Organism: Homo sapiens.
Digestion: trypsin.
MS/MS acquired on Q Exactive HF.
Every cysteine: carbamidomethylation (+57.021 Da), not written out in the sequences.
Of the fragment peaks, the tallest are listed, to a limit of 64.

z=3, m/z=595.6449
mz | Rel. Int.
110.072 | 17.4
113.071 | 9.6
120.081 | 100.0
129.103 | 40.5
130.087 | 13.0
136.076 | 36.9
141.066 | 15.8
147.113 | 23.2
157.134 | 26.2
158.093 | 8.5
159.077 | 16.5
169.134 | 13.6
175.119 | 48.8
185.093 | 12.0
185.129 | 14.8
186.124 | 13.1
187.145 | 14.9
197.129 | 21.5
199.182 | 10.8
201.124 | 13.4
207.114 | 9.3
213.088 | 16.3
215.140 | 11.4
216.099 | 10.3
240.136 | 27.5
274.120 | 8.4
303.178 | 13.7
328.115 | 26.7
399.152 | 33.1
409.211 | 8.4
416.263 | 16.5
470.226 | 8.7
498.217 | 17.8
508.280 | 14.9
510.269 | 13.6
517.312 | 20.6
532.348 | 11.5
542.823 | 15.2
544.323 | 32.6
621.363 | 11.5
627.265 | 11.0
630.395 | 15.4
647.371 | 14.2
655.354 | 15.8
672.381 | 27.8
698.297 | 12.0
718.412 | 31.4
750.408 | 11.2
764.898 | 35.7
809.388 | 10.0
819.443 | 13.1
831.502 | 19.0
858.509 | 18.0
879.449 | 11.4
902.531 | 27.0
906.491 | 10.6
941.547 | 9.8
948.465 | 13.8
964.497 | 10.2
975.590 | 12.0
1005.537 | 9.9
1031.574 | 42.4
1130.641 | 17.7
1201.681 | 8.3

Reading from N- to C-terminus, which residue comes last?
That is arginine (R).

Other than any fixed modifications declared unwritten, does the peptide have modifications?
No.

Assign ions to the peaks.
Imm-F 120.081
y1-NH3 158.093
a2 169.134
y1 175.119
b2 197.129
y2 303.178
b4 409.211
y3 416.263
b5 508.280
y4 544.323
b6 621.363
y5-NH3 655.354
y5 672.381
b7 750.408
y6 819.443
b8 879.449
y7 906.491
b9-H2O 948.465

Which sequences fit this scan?
VPDPVLEESFQQLQR
Confidence: 99%

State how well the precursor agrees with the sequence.
By calculation the m/z is 595.6441, which means an error of +1.3 ppm.

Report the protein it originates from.
Periplakin (PPL, O60437), residues 941 to 955.

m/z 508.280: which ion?
It is b5 at m/z 508.280: the first 5 residues (VPDPV), charge 1+.

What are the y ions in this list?
y1, y2, y3, y4, y5, y6 and y7.